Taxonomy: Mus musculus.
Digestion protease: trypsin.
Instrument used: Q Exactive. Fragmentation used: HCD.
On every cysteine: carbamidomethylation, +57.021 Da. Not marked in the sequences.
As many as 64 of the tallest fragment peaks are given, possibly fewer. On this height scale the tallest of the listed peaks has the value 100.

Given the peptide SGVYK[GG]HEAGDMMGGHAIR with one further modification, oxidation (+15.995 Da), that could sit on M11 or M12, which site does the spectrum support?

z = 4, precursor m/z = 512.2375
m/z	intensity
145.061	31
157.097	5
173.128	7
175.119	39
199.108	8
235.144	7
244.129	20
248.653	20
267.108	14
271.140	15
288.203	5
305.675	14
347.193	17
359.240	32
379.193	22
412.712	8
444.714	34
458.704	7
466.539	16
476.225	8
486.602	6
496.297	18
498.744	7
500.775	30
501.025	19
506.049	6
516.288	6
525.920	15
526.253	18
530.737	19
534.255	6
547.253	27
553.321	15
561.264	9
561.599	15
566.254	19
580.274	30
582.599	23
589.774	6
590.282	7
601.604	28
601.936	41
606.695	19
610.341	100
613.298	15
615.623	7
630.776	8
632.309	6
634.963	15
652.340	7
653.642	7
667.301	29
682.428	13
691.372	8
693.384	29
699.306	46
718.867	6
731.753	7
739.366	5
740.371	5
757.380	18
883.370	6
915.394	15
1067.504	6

So it is M12: SGVYK[GG]HEAGDMM[Oxidation]GGHAIR. Placement on M12 fits y7²⁺ at 379.193 and y7 at 757.380; placement on M11 does not.

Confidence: 99%
Identified fragments:
m/z 145.061: b2
m/z 157.097: GV internal
m/z 175.119: y1
m/z 244.129: b3
m/z 248.653: y4²⁺
m/z 267.108: HE internal
m/z 288.203: y2
m/z 305.675: y6²⁺
m/z 347.193: y7-CH4SO²⁺
m/z 359.240: y3
m/z 379.193: y7²⁺
m/z 412.712: y8-CH4SO²⁺
m/z 444.714: y8²⁺
m/z 466.539: y13³⁺
m/z 476.225: y16⁴⁺
m/z 496.297: y4
m/z 530.737: y10²⁺
m/z 534.255: y11-CH4SO²⁺
m/z 547.253: y14³⁺
m/z 553.321: y5
m/z 566.254: y11²⁺
m/z 601.604: y15³⁺
m/z 601.936: y15³⁺ 13C
m/z 610.341: y6
m/z 630.776: y12²⁺
m/z 632.309: b5-NH3
m/z 653.642: y17³⁺
m/z 699.306: y13²⁺
m/z 757.380: y7
m/z 1067.504: y11-CH4SO